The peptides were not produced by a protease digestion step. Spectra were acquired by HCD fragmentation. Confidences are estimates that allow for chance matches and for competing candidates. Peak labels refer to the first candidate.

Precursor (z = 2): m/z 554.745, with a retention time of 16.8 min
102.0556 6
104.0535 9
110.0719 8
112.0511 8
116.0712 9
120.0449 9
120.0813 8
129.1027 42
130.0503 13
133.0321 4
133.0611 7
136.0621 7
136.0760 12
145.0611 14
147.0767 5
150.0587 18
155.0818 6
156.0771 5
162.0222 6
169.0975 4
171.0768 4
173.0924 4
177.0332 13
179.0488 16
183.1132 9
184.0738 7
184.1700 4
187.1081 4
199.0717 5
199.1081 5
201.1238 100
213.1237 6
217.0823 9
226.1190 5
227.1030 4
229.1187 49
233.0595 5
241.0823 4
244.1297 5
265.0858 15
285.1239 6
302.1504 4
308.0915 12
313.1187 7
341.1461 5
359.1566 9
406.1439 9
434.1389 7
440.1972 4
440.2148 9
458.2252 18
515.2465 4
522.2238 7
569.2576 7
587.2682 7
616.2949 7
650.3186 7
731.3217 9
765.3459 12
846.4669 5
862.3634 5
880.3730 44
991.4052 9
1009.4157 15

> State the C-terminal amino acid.
M (methionine).

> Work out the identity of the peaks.
150.0587 (y1 +M), 265.0858 (y2 +D), 522.2238 (y5 +VGT), 650.3186 (y6 +K), 765.3459 (y7 +D), 880.3730 (y8 +D), 1009.4157 (y9 +E), 229.1187 (b2 +VE), 587.2682 (b5 +DDK), 862.3634 (y8-H2O), 991.4052 (y9-H2O), 569.2576 (b5-H2O), 201.1238 (a2), 199.0717 (int(TD-H2O)), 217.0823 (int(TD)), 244.1297 (int(DK)), 359.1566 (int(DDK)), 458.2252 (int(DDKV)), 102.0556 (imm E), 104.0535 (imm M)

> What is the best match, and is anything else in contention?
VEDDKVGTDM
Posterior probability: 0.99

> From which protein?
Elongation factor 1-beta (Eef1b, O70251), residues 193 to 202; number of other genes with the same peptide: 1.